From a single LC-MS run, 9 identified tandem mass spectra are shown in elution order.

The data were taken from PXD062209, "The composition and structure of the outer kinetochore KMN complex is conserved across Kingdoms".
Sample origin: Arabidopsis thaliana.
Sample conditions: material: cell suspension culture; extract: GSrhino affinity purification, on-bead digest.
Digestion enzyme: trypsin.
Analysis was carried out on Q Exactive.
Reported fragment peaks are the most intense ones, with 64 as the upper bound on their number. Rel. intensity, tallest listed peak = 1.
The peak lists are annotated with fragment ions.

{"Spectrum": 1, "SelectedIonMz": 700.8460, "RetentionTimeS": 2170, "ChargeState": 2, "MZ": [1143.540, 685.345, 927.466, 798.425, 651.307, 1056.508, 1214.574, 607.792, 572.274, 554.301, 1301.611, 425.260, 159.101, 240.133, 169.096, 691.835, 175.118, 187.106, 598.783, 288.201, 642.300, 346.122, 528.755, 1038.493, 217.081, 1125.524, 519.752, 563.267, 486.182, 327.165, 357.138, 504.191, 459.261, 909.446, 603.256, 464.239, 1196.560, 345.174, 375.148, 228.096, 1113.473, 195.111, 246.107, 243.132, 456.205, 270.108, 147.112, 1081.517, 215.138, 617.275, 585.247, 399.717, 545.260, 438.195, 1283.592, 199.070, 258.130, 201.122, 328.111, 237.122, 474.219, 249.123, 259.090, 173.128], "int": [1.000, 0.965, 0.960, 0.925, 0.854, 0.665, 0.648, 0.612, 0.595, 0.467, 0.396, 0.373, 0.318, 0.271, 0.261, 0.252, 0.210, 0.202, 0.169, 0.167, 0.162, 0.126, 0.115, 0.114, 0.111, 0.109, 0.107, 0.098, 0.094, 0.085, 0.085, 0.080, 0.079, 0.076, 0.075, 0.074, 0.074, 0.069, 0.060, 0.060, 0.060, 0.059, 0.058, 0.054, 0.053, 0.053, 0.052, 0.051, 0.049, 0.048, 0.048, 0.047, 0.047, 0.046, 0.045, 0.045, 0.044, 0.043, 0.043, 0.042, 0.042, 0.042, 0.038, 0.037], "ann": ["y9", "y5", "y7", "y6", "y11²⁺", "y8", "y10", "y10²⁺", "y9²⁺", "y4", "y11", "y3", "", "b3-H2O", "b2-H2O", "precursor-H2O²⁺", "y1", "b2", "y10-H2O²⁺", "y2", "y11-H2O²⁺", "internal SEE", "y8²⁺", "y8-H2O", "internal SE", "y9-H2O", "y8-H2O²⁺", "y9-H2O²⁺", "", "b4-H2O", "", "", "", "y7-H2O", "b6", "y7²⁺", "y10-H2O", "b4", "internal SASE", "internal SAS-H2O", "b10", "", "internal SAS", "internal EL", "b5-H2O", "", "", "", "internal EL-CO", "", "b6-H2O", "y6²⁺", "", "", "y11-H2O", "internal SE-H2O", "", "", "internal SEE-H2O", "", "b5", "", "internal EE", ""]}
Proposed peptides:
- VSASEELMEHLR (99%)
Order taken from the database: none

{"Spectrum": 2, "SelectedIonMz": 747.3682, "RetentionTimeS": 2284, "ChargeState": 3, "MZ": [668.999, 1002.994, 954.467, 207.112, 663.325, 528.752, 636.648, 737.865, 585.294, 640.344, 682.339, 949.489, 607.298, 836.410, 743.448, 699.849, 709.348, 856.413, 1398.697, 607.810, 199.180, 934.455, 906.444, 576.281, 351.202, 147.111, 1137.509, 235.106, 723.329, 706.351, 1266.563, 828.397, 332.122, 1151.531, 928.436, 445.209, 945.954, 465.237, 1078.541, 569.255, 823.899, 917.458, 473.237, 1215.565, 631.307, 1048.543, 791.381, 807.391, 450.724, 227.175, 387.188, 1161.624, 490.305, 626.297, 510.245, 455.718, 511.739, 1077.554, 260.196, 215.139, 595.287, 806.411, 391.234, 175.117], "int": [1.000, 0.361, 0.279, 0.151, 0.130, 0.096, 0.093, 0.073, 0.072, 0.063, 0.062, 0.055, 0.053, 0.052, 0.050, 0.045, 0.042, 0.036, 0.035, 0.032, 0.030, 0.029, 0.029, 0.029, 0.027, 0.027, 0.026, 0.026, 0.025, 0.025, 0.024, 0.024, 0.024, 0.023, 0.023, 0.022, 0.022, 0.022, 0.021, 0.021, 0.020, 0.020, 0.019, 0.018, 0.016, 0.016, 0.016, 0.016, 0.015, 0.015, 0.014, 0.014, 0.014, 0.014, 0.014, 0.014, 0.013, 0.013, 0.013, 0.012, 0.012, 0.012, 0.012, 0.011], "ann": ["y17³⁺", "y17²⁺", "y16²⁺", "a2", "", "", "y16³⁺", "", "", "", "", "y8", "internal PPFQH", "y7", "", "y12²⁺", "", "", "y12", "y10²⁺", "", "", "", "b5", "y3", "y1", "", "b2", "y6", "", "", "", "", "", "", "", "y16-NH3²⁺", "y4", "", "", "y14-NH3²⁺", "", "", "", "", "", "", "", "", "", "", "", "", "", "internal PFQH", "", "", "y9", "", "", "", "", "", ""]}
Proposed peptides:
- SFPPFQHPSHQLLEENGFK at M+1 (99%)
Order taken from the database: S1-F2, P4-F5, Q6-H7, P8-S9, G17-F18

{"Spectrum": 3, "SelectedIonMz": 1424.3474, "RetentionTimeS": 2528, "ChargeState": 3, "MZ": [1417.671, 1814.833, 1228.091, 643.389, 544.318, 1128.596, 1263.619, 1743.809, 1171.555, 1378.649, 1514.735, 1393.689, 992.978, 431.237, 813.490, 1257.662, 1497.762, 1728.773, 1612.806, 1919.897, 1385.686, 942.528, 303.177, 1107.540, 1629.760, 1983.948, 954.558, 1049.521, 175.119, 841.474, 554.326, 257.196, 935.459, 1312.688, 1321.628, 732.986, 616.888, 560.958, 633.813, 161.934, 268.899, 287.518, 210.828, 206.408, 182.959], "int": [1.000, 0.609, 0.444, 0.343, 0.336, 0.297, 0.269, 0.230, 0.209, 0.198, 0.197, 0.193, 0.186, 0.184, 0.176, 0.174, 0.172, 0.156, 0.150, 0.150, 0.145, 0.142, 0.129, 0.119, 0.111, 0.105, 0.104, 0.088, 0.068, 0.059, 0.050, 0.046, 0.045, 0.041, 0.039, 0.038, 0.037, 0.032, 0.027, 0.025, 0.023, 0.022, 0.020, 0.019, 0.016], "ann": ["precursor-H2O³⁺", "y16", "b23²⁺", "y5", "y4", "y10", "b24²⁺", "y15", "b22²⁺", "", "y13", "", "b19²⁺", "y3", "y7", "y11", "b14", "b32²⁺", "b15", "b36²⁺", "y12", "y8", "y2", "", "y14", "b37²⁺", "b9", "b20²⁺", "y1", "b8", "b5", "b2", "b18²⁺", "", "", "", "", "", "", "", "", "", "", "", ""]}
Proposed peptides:
- KKPAESSLLNNESVDAGEDLDEIANDEQEGEEGIVLQQR at M+2 (98%)
Order taken from the database: P3-E5, S6-L8, N10-V14, A16-E18, D21-E22, G30-E31, G33-I34

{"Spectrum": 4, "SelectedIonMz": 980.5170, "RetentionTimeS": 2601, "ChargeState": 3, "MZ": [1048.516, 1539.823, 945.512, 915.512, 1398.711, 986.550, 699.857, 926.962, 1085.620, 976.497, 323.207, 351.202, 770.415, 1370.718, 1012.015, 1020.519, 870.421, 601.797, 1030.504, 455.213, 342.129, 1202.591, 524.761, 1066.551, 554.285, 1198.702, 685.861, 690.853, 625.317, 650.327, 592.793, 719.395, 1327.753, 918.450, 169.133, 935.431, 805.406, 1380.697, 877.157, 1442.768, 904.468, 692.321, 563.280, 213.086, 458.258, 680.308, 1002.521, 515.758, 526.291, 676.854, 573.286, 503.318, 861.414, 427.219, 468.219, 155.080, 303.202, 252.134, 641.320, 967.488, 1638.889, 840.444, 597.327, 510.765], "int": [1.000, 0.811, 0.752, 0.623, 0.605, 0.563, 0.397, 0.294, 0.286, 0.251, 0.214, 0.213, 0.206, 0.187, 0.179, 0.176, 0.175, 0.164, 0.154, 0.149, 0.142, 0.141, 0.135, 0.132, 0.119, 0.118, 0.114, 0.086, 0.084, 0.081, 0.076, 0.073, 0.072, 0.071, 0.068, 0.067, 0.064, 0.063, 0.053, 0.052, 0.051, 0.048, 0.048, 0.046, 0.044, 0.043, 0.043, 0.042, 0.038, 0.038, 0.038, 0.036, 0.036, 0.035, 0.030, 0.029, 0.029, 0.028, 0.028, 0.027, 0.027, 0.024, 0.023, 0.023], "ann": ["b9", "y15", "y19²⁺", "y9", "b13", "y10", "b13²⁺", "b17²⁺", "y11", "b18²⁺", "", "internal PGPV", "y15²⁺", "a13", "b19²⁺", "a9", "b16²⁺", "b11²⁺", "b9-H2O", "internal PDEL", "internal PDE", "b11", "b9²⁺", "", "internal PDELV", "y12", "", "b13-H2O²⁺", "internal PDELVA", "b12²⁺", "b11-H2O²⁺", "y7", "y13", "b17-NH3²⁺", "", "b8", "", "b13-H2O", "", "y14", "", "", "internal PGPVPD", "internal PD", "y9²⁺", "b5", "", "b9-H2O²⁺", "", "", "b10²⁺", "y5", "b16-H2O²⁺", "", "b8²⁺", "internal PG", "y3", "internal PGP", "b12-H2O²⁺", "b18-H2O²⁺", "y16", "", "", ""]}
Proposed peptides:
- EQHERPSAIPGPVPDELVAPVSESIGVK at M+2 (99%)
Order taken from the database: E1-R5, P6-A8, P20-V21, S22-E23, S24-I25, G26-K28

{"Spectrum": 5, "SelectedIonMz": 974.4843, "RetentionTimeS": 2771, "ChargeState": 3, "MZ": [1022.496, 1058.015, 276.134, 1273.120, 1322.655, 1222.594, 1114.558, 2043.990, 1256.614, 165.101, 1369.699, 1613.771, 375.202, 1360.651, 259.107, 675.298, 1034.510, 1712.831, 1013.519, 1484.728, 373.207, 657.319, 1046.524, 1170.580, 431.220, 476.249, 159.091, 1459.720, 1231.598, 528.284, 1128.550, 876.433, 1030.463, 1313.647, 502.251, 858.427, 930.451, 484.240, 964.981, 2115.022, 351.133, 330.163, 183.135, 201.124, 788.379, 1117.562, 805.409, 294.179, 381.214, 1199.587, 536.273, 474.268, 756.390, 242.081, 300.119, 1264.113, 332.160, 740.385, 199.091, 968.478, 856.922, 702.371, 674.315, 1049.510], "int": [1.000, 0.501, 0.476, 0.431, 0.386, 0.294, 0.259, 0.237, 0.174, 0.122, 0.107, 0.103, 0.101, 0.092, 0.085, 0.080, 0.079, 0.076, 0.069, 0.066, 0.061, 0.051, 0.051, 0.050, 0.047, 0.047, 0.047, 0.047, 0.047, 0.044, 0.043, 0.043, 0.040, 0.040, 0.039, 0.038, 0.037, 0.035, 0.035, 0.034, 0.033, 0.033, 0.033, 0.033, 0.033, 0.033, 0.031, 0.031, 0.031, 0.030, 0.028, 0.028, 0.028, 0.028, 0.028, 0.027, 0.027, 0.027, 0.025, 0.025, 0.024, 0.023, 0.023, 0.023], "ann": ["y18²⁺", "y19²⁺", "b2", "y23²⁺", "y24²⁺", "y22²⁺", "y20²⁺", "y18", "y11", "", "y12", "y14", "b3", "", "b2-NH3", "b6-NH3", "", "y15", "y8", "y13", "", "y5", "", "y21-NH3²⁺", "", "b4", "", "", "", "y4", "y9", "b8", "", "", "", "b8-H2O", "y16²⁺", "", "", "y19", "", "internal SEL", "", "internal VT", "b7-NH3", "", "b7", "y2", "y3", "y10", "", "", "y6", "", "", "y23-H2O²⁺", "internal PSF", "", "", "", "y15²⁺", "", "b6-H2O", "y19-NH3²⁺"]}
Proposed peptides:
- FQVTSELAPSFVEDIGADKEVEFSFK at M+2 (99%)
Order taken from the database: F1-Q2, S5-E6, P9-S10, K19-E20, F25-K26

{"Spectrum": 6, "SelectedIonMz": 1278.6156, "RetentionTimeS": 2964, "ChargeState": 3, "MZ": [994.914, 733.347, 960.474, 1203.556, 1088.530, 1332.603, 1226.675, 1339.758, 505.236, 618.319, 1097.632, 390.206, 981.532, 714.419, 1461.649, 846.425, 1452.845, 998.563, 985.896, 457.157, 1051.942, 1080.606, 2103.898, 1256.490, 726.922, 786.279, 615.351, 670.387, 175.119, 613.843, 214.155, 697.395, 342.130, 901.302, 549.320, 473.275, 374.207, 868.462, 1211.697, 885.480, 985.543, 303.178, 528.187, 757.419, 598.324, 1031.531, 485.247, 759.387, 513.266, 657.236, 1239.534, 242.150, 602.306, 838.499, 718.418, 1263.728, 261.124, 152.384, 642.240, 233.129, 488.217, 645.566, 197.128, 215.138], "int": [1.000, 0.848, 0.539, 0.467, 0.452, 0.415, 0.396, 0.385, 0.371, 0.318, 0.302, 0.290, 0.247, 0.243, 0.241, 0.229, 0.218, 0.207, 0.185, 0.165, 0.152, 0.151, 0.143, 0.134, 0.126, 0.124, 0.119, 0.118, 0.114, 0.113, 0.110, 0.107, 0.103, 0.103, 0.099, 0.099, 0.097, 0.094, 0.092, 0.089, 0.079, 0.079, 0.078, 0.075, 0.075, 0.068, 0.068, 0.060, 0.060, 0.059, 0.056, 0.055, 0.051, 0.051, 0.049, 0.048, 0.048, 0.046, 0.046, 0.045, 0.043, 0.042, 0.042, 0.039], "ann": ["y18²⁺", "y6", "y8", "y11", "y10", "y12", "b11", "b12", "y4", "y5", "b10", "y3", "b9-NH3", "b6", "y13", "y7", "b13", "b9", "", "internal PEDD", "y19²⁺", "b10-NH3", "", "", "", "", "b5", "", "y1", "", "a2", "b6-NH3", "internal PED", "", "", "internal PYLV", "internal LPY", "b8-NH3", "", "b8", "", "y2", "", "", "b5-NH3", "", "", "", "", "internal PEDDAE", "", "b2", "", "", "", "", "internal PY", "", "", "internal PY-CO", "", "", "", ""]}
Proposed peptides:
- QLPYLVGNIVEILEM(ox)NPEDDAEEDGANIDLDSQR at M+3 (90%)
Order taken from the database: Q1-L2, P3-L5, G7-N8, E14-M15, P17-A21, G25-A26

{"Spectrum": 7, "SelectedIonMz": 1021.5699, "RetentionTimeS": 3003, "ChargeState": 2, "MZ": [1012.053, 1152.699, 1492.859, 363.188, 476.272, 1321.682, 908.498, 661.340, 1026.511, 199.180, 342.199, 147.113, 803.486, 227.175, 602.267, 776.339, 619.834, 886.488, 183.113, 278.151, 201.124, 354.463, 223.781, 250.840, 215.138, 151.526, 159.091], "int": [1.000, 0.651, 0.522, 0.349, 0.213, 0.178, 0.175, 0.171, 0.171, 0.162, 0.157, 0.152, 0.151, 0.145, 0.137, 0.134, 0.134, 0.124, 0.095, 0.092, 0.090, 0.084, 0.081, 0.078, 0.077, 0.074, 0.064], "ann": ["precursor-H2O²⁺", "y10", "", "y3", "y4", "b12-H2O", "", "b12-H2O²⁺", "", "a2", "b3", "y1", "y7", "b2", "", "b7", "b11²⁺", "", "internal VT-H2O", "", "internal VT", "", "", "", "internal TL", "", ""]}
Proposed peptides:
- LLDESSMLHLVTLLISEK at M+1 (99%)
Order taken from the database: E4-M7, H9-V11, T12-L14, S16-E17

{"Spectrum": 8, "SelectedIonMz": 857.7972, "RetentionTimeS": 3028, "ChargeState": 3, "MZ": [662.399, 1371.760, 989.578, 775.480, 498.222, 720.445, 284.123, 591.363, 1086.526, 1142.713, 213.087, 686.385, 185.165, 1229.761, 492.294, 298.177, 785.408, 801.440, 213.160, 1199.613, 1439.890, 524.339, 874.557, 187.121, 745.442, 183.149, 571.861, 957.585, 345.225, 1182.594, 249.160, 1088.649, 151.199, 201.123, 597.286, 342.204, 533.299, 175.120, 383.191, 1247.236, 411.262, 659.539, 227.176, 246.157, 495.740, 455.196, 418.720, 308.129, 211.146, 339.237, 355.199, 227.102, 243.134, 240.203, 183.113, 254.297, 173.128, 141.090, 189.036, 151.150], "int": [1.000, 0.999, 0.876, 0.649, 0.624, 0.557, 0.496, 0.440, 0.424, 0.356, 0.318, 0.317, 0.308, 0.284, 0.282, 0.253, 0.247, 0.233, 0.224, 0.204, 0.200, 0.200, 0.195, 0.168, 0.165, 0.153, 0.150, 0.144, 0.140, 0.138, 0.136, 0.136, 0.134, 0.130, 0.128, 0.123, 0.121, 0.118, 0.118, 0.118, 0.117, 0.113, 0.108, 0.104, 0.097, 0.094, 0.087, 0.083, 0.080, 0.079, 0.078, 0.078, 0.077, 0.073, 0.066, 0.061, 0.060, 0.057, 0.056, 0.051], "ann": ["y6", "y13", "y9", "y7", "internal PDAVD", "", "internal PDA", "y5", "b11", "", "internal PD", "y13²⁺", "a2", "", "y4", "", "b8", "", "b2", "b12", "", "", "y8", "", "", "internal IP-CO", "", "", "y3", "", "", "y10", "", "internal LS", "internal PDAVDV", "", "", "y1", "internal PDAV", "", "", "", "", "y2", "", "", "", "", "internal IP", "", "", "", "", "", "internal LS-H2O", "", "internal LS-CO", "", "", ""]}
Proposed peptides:
- LVASADDLSVDIPDAVDVLAVFVAR at M+1 (99%)
Order taken from the database: L1-V2, A3-L8, S9-D11, P13-A15

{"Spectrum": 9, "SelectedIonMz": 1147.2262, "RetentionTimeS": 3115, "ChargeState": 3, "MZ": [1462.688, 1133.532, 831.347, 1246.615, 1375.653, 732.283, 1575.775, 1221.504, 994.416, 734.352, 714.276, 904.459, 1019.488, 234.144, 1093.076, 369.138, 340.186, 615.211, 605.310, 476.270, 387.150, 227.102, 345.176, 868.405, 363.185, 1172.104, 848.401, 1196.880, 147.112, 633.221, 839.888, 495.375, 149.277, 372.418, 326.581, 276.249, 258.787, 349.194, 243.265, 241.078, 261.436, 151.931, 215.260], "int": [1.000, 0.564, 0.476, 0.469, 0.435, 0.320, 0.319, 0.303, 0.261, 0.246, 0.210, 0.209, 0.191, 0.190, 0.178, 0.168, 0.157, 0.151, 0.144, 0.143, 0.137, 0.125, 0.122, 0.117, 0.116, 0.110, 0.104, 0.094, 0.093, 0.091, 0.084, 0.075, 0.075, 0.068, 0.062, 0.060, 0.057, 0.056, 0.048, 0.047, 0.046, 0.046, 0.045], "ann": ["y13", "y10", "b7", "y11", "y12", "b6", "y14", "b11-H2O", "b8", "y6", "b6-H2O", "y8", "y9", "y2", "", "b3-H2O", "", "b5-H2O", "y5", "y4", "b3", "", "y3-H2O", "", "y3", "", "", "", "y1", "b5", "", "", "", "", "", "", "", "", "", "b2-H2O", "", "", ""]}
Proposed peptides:
- EEQMDVVYSSAP(ox)EIVGLLSELNDAVEELESK at M+1 (90%)
Order taken from the database: E1-Q3, M4-D5, S9-L17, A24-V25